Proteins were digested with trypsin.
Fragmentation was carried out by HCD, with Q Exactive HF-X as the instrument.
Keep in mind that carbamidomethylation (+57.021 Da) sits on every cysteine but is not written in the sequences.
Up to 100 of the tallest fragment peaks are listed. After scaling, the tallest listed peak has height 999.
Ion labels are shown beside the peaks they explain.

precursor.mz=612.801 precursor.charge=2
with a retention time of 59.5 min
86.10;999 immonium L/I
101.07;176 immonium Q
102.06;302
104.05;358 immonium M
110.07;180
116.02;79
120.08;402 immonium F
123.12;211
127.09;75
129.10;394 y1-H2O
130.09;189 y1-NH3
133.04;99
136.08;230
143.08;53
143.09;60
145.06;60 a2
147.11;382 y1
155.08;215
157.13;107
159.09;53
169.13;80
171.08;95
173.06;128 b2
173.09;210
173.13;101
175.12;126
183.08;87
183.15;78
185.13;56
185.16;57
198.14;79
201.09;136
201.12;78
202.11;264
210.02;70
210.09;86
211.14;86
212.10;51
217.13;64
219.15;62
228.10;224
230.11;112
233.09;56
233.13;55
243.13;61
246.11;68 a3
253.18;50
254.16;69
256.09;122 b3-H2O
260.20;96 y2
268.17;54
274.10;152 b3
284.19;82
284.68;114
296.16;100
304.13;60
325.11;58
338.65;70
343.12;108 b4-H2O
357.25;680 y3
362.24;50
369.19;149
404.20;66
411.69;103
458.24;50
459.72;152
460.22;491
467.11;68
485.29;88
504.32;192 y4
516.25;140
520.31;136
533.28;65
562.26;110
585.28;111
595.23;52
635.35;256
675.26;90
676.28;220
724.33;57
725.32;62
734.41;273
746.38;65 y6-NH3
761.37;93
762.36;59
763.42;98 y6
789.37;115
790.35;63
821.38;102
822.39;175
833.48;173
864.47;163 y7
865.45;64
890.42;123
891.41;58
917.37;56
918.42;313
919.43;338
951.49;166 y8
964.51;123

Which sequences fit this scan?
DGTSTQMFPLK (firm)

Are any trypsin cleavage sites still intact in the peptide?
Missed cleavages: none.

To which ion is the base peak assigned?
That peak, m/z 86.10, is immonium L/I: the immonium ion of leucine or isoleucine.

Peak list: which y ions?
y1, y2, y3, y4, y6, y7 and y8.

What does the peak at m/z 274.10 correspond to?
The peak at m/z 274.10 comes from b3, that is, the first 3 residues (DGT), charge 1+.